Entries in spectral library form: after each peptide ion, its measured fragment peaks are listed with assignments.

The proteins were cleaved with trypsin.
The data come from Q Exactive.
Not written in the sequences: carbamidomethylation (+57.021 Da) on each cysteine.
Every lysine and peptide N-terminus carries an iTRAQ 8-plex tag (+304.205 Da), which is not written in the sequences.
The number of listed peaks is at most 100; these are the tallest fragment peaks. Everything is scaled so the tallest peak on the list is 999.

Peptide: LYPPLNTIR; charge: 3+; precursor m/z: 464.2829
102.055 (36)  104.053 (48)  110.071 (317)  130.065 (36)
136.075 (746)[imm. Y]  139.086 (94)  141.066 (29)  141.092 (28)
141.102 (51)  143.100 (145)  145.099 (44)  145.109 (143)
147.108 (100)  149.044 (71)  149.116 (30)  153.108 (271)
158.080 (48)  159.091 (41)  160.087 (29)  160.115 (105)
161.110 (48)  162.094 (48)  163.097 (104)  165.117 (45)
166.085 (210)  166.101 (424)  167.055 (226)  169.051 (47)
174.130 (161)  175.053 (39)  175.118 (176)[y1]  183.148 (84)
185.128 (39)  195.128 (28)[y3++]  199.179 (277)  201.123 (43)
201.182 (300)  203.182 (28)  205.189 (90)  211.143 (30)
217.135 (30)  219.192 (227)  223.062 (34)  223.200 (36)
225.041 (46)  227.175 (226)  237.122 (110)  243.115 (49)
247.128 (45)  253.078 (39)  259.091 (51)  261.098 (91)
271.174 (79)[y2-NH3]  272.171 (40)  288.201 (31)[y2]  294.144 (33)
298.117 (26)  304.225 (44)  305.206 (172)  323.218 (38)
343.014 (81)  357.218 (32)[y6++]  359.026 (301)  360.027 (546)
361.024 (999)  390.297 (32)[a1]  405.745 (35)[y7++]  418.238 (41)
418.290 (520)[b1]  430.088 (82)  431.086 (147)  451.313 (248)
503.291 (81)[y4]  576.365 (31)  581.351 (158)[b2]  616.370 (42)[y5]
713.426 (291)[y6]  810.479 (44)[y7]
Probability correct: 0.99

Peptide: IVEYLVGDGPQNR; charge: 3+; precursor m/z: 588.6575
101.071 (58)[imm. Q]  102.055 (57)[imm. E]  104.053 (72)  110.071 (999)
127.087 (24)  129.102 (82)  133.043 (76)  136.075 (682)[imm. Y]
139.086 (36)  141.093 (44)  141.102 (228)  143.100 (156)
145.100 (44)  145.110 (102)  147.108 (88)  149.116 (44)
153.108 (53)  157.097 (39)  158.081 (43)  158.092 (27)[y1-NH3]
159.076 (39)  159.091 (61)  159.103 (17)  160.087 (51)
161.110 (23)  162.093 (51)  163.111 (45)  165.118 (52)
166.087 (18)  166.101 (258)  169.097 (644)  174.130 (54)
175.119 (131)[y1]  183.149 (48)  185.165 (47)  187.127 (19)
197.092 (409)  199.180 (51)  201.123 (47)  201.182 (265)
203.183 (56)  205.190 (67)  211.106 (19)  215.121 (43)
215.139 (17)  219.193 (210)  221.193 (43)  223.155 (36)
223.200 (18)  226.119 (42)  233.131 (25)  233.165 (46)
239.113 (19)  240.134 (161)  249.160 (25)  253.079 (93)
259.092 (144)  261.099 (185)  268.128 (107)  289.160 (21)[y2]
298.096 (51)  301.128 (17)  305.209 (136)[whole tag]  309.159 (53)
323.171 (21)  323.219 (26)  325.185 (25)  351.164 (25)
376.242 (91)  380.198 (18)  404.277 (231)  408.186 (21)
418.293 (21)[b1]  420.233 (41)  451.314 (278)  489.327 (72)
508.337 (126)  511.213 (24)  514.273 (59)[y4]  517.361 (117)[b2]
552.997 (21)  554.268 (25)[y5-NH3]  564.397 (22)  571.293 (349)[y5]
618.405 (22)[a3]  627.251 (20)  637.377 (62)  645.410 (18)
646.404 (357)[b3]  686.318 (20)[y6]  703.414 (52)  725.337 (21)[y7-H2O]
726.317 (17)[y7-NH3]  743.341 (212)[y7]  781.456 (18)  784.454 (92)
809.467 (202)[b4]  842.409 (107)[y8]  922.546 (70)[b5]  947.401 (18)
Probability correct: 0.99

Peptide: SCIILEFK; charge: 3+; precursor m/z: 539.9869
101.071 (72)  102.055 (68)[imm. E]  102.128 (407)  110.072 (275)
129.102 (63)  130.065 (82)  130.087 (51)  133.043 (87)[imm. C(cam)]
136.076 (710)  141.102 (171)  143.101 (231)  145.100 (142)
145.110 (167)  147.108 (89)  149.116 (76)  153.109 (223)
159.092 (424)  161.111 (85)  162.094 (66)  165.117 (88)
166.102 (427)  174.131 (200)  175.120 (346)  187.144 (315)
199.181 (55)  201.123 (66)  201.183 (600)  203.183 (83)
205.189 (68)  215.120 (53)  215.139 (195)  219.193 (491)
221.128 (54)  221.195 (67)  227.175 (51)  233.132 (70)
243.135 (67)  259.093 (296)  261.100 (245)  267.635 (69)
301.061 (81)  305.208 (183)[whole tag]  316.132 (63)  321.143 (237)
374.233 (68)  392.241 (69)[b1]  394.108 (61)  404.278 (57)
451.316 (999)[y1]  461.263 (157)  477.257 (290)  524.274 (82)[a2]
534.260 (75)[b2-H2O]  552.271 (475)[b2]  574.346 (73)  598.381 (298)[y2]
614.379 (72)  665.357 (564)[b3]  688.358 (91)  727.428 (74)[y3]
778.434 (294)[b4]  840.502 (88)[y4]
Probability correct: 0.99

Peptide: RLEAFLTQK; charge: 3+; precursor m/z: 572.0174
101.071 (297)[imm. Q]  104.053 (96)  110.071 (348)  129.102 (97)
130.068 (99)  136.076 (194)  139.087 (135)  143.101 (419)
145.109 (184)  147.109 (171)  149.116 (96)  157.097 (151)
159.091 (148)  159.103 (98)  161.110 (369)  163.098 (112)
166.101 (197)  174.131 (102)  175.119 (203)  201.183 (948)
203.120 (432)  203.182 (401)  205.122 (149)  205.190 (372)
219.193 (620)  221.194 (117)  223.201 (119)  261.100 (102)
279.663 (107)  305.209 (200)[whole tag]  322.188 (121)  352.221 (127)[b3++]
352.726 (131)  387.741 (142)[b4++]  404.278 (333)  447.276 (700)
451.316 (999)[y1]  461.275 (525)[b5++]  517.819 (183)[b6++]  518.314 (166)
551.310 (166)  555.644 (140)  559.331 (195)[b7-H2O++]  561.646 (141)
562.345 (295)[y2-NH3]  566.352 (125)[precursor-NH3+++]  568.345 (130)[b7++]  579.374 (129)[y2]
680.414 (455)[y3]  686.406 (140)[b3-NH3]  703.435 (180)[b3]  774.477 (379)[b4]
893.544 (332)[a5]  921.534 (198)[b5]  940.436 (135)
Probability correct: 0.99